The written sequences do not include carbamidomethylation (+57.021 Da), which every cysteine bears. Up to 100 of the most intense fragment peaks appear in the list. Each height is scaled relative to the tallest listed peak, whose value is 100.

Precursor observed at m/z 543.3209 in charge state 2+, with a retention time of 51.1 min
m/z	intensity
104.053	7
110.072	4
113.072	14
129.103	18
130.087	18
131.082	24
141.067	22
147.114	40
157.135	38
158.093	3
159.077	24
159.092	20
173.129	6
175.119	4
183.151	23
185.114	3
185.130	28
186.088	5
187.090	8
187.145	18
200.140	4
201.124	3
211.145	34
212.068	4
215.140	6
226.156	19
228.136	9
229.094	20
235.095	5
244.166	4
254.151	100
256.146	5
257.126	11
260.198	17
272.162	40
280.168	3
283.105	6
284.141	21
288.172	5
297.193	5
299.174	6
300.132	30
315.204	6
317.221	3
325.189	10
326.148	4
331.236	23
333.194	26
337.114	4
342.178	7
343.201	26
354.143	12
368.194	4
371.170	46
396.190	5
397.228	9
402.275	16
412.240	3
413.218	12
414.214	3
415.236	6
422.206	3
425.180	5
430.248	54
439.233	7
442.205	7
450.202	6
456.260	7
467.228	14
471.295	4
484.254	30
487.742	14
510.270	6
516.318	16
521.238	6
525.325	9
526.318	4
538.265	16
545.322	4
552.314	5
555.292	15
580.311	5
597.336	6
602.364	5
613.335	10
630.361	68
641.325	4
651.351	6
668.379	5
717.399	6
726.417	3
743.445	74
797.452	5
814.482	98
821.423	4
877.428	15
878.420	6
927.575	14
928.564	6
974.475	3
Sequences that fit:
1. GTIAINNAAIK 99%
Calculated mass: 1084.6241 Da
Intensity explained: 62%
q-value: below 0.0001
Source protein: Peroxisomal hydratase-dehydrogenase-epimerase (FOX2, A0A1D8PJ13)
Residues: 888-898
Taxon: Candida albicans
Order not fixed by the main ion series: G1-T2
Interpreted peaks: b3-H2O+ (254.15), y8+ (814.48), y7+ (743.45), y6+ (630.36), internal NNAA (371.17), y1+ (147.11), b3+ (272.16), internal IA-CO (157.14), internal NNA (300.13), internal IA (185.13), b4+ (343.20), b2+ (159.08), a2+ (131.08), y3+ (331.24), b2-H2O+ (141.07), internal NN (229.09), y1-H2O+ (129.10), internal TI-CO (187.15), y1-NH3+ (130.09), y2+ (260.20), y4+ (402.28), y5+ (516.32), y9+ (927.58), internal AINN (413.22), internal NAA (257.13), y6-NH3+ (613.34), b4-H2O+ (325.19), internal IN (228.14), internal INN (342.18), internal AIN (299.17), a4+ (315.20), internal TI (215.14), internal NA (186.09), y8-NH3+ (797.45), b6-H2O+ (552.31), a3+ (244.17), internal IN-CO (200.14), y7-NH3+ (726.42), internal NA-CO (158.09)

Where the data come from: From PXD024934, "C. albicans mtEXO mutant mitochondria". The sample comes from Candida albicans. The sample: material: isolated mitochondria; extract: FASP trypsin digest. For digestion, trypsin was used. The measurements used LTQ Orbitrap Elite as the mass spectrometer and HCD for fragmentation.